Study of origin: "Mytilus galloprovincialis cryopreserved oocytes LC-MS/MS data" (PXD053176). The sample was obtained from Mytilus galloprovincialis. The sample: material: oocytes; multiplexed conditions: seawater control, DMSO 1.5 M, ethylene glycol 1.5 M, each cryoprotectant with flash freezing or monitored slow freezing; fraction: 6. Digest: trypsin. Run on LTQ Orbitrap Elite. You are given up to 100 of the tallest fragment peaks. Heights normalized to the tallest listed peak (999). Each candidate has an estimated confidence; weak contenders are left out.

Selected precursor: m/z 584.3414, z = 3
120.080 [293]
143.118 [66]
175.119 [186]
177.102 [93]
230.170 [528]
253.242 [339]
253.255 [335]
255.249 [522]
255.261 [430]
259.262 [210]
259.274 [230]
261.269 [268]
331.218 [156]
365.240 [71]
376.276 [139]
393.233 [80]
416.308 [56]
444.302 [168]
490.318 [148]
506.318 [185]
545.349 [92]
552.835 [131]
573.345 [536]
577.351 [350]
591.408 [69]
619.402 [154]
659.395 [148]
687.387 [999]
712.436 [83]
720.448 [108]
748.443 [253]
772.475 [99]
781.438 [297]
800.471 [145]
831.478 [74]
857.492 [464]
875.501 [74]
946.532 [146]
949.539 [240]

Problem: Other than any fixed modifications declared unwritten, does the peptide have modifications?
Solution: Yes, record a TMT 6/10/11-plex tag on the N-terminus and a TMT 6/10/11-plex tag on K12.

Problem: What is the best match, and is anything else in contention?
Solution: [TMT6plex]-TIENIGIGFSNK[TMT6plex] (prob. 0.99)

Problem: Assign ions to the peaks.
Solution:
ion	m/z
Imm-F	120.080
intact tag	230.170
b1	331.218
y1	376.276
a2	416.308
b2	444.302
y2	490.318
a3	545.349
b3	573.345
y3	577.351
a4	659.395
b4	687.387
a5	772.475
y5	781.438
b5	800.471
b6	857.492